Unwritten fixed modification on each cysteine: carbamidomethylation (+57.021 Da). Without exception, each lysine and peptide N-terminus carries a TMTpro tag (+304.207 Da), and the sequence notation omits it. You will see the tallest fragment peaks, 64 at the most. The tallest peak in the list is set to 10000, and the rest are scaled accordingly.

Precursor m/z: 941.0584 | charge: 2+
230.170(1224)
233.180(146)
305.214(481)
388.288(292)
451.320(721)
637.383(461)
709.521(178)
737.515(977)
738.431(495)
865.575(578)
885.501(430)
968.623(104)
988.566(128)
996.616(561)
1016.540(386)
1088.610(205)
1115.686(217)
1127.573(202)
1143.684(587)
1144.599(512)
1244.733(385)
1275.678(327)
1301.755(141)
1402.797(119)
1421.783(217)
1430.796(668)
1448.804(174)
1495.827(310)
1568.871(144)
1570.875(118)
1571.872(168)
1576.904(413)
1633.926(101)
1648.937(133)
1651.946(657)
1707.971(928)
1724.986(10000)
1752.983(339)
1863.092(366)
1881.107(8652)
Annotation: y1 +K (451.32), y3 +GE (637.38), y4 +T (738.43), y5 +F (885.50), y6 +M (1016.54), y7 +Q (1144.60), b1 +K (737.52), b2 +Q (865.58), b3 +M (996.62), b4 +F (1143.68), b5 +T (1244.73), b6 +G (1301.76), b7 +E (1430.80), y7-17 (1127.57), a1 (709.52), a3 (968.62), a4 (1115.69), a7 (1402.80), p (1881.11), tag ion (305.21)
Peptide call: KQMFTGEK
Posterior probability: 0.99
Modifications: only the fixed ones
Chemical formula: C66[13C]21H144N14[15N]6O22S
Calculated mass: 1880.1011 Da
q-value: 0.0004
Protein: Glucose-6-phosphate isomerase (GPI, A0A9F2WK37)
Taxon: Python bivittatus
Measured neutral mass: 1880.102 Da

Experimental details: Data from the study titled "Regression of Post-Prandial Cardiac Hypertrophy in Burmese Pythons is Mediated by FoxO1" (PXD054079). Organism(s): Python bivittatus. Digestion: trypsin. Spectra were acquired on Q Exactive HF-X. The software merged each recognised isotope cluster into one peak at charge 1.